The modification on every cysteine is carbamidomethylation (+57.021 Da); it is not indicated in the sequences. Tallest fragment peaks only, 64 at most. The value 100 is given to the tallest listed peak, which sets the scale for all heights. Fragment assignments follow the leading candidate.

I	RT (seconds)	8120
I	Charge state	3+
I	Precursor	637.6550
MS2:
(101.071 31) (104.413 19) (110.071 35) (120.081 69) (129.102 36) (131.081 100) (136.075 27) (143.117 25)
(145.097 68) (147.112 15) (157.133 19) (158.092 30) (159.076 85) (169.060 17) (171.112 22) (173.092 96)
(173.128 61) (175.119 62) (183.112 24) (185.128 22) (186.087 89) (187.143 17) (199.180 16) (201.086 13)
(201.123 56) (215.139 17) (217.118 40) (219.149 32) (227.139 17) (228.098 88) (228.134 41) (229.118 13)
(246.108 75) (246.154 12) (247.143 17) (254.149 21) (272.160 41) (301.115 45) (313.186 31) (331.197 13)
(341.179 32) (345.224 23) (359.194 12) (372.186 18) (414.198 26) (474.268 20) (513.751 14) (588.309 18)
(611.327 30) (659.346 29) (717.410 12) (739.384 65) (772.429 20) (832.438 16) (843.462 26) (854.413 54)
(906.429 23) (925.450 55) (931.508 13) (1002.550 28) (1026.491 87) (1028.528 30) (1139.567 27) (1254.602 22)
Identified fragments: y1 +R 175.119, y2 +A 246.154, y3 +V 345.224, y4 +E 474.268, y5 +H 611.327, y7 +GA 739.384, y8 +D 854.413, y9 +A 925.450, y10 +T 1026.491, y10++ 513.751, y11 +I 1139.567, y12 +D 1254.602, b2 +SA 159.076, b3 +S 246.108, b4 +L 359.194, y1-NH3 158.092, b3-H2O 228.098, b4-H2O 341.179, a2 131.081, a4 331.197, int(VA-CO) 143.117, int(TA-CO) 145.097, int(VA) 171.112, int(TA) 173.092, int(SL-CO) 173.128, int(SL-H2O) 183.112, int(NA) 186.087, int(IT-CO) 187.143, int(SL) 201.123, int(IT) 215.139, int(LN) 228.134, int(DI) 229.118, int(ASL-H2O) 254.149, int(ASL) 272.160, int(NAD) 301.115, int(LNAD) 414.198, imm. H 110.071
ID: SASLLNADITADGAHEVAR
Posterior probability: 0.99
Modifications: none | Formula: C79H131N25O30 | Calculated monoisotopic mass: 1909.9494 Da | Species: Bordetella bronchiseptica | Order not fixed by the main ion series: S1-A2, L5-A7, G13-A14

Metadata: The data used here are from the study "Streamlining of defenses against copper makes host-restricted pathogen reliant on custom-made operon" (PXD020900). This sample is of Bordetella bronchiseptica origin. French press lysis; ultracentrifugation into soluble and insoluble fractions; short SDS-PAGE stacking, one gel slice per sample, in-gel trypsin digestion; nanoLC C18 500 mm, 170 min gradient; Q Exactive HCD top-15 DDA. Conditions of this sample: material: cells; medium: Stainer-Scholte medium. Enzyme: trypsin. The instrument was Q Exactive.